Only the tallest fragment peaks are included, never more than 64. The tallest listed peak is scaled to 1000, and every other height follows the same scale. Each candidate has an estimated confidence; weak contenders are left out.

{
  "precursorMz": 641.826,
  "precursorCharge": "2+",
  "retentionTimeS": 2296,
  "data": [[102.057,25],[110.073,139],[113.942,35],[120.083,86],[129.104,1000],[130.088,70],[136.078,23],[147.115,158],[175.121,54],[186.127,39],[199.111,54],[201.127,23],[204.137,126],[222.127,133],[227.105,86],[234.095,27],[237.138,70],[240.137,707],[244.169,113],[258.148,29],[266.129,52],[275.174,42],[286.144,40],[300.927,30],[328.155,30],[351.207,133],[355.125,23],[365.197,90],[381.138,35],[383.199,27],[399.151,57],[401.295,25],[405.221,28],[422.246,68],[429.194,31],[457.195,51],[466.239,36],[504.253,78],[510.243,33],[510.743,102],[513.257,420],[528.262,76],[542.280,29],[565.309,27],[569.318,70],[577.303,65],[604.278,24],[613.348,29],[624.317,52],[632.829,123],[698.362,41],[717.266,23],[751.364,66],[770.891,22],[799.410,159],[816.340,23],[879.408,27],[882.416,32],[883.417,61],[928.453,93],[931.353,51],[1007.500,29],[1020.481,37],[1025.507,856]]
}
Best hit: EKPETEFFGAK - near certain
Calculated mass: 1281.6241 Da
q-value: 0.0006
Observed mass: 1281.637 Da
Fragment annotation: 147.12 (y(1) +K); 275.17 (y(3) +GA); 422.25 (y(4) +F); 569.32 (y(5) +F); 698.36 (y(6) +E); 799.41 (y(7) +T); 928.45 (y(8) +E); 1025.51 (y(9) +P); 513.26 (y(9)(2+)); 577.30 (y(10)(2+) +K); 258.15 (b(2) +EK); 129.10 (y(1)-18); 130.09 (y(1)-17); 201.13 (y(2)-17); 405.22 (y(4)-17); 1007.50 (y(9)-18); 504.25 (y(9)-18(2+)); 240.14 (b(2)-18); 466.24 (b(4)-18); 102.06 (a(1)); 632.83 (p-18(2+)); 199.11 (internal PE-28); 227.11 (internal PE); 328.16 (internal PET); 457.20 (internal PETE); 120.08 (immonium F)

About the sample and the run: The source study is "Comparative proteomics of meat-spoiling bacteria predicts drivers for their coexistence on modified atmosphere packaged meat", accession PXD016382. The sample: material: bacterial cells; medium: meat simulation medium; time: exponential growth phase. Cleavage enzyme: trypsin. For these measurements the instrument was Q Exactive HF-X and fragmentation was done by HCD.